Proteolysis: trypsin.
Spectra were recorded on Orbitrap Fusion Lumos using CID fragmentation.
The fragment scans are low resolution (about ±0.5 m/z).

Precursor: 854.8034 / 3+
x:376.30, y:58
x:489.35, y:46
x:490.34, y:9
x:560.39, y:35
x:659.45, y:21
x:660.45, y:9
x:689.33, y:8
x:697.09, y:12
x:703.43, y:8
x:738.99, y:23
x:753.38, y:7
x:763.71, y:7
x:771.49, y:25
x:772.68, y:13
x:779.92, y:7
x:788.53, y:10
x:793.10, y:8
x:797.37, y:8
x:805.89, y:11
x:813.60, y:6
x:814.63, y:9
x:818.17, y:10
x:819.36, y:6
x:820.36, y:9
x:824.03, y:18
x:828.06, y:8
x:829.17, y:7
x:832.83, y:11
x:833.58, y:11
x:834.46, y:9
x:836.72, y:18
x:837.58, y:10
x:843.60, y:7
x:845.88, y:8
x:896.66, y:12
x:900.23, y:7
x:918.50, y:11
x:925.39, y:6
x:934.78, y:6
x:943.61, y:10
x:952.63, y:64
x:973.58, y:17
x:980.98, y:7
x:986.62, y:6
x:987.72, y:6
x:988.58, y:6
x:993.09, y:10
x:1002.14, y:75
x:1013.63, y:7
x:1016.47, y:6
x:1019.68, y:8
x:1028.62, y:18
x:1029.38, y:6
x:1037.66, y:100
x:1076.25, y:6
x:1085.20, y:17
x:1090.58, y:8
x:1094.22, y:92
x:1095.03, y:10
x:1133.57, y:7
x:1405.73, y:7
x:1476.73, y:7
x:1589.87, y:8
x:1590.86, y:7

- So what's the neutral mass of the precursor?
  2561.388 Da; that is (m/z − 1.00728) times 3.

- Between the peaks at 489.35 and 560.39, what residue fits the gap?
  For a gap of 71.04, the match is alanine (A), with residue mass 71.04.

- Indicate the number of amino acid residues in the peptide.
  Its length is 24 residues.

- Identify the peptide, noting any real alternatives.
  IGQGASGTVFTATDVALGQEVAIK(+229.16)
Est. probability: 0.99

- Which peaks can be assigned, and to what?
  {"376.30": "y1+", "489.35": "y2+", "490.34": "y2+ isotope", "560.39": "y3+", "659.45": "y4+", "660.45": "y4+ isotope", "703.43": "b15++", "738.99": "b16++", "753.38": "b9-H2O+", "771.49": "b9+ or y5-NH3+", "788.53": "y5+", "824.03": "b18++", "896.66": "y15++", "918.50": "b10+", "943.61": "b20-H2O++", "952.63": "b20++", "973.58": "y7+", "987.72": "y17-H2O++", "993.09": "b21-H2O++", "1002.14": "b21++", "1019.68": "b11+", "1028.62": "b22-H2O++", "1037.66": "b22++", "1085.20": "b23-H2O++", "1090.58": "b12+", "1094.22": "b23++", "1405.73": "b15+", "1476.73": "b16+", "1589.87": "b17+", "1590.86": "b17+ isotope"}

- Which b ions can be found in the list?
  b10, b11, b12, b15, b16, b17, b18, b20, b21, b22 and b23.

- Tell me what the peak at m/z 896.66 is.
  m/z 896.66 is identified as y15++, representing the last 15 residues (FTATDVALGQEVAIK), charge 2+.